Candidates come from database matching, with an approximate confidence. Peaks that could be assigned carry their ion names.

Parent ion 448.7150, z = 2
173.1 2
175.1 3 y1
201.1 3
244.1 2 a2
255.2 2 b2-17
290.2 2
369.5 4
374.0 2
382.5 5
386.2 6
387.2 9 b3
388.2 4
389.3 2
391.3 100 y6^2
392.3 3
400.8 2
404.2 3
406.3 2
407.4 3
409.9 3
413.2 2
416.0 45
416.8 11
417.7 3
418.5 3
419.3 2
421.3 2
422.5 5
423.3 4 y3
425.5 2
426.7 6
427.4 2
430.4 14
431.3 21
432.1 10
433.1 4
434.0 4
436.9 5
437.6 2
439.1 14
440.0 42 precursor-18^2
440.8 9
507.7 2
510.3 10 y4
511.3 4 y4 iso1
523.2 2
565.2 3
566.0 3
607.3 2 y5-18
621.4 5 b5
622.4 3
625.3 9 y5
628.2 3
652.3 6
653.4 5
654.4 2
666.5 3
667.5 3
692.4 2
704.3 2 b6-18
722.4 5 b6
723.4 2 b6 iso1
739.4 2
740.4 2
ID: DRDSFTR - confident, 99%
Chemical formula: C36H57N13O14
Theoretical neutral mass: 895.4148 Da
Mass error: +0.7 ppm
Bond coverage: 6 of 6

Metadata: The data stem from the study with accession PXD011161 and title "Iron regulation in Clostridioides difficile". organism=Clostridioides difficile 050-P50-2011. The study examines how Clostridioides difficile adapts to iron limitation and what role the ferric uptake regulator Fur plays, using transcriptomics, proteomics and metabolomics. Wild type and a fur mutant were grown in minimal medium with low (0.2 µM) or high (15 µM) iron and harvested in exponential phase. Sample details: material: cells (cytoplasmic proteome); genotype: wild type; treatment: high iron; dose: 15 µM iron; time: exponential growth phase; medium: Clostridium difficile minimal medium (CDMM). Proteins were proteolysed with trypsin. Spectra from LTQ Orbitrap Elite, fragmentation method CID. Fragment masses are of low resolution, good to about 0.5 m/z.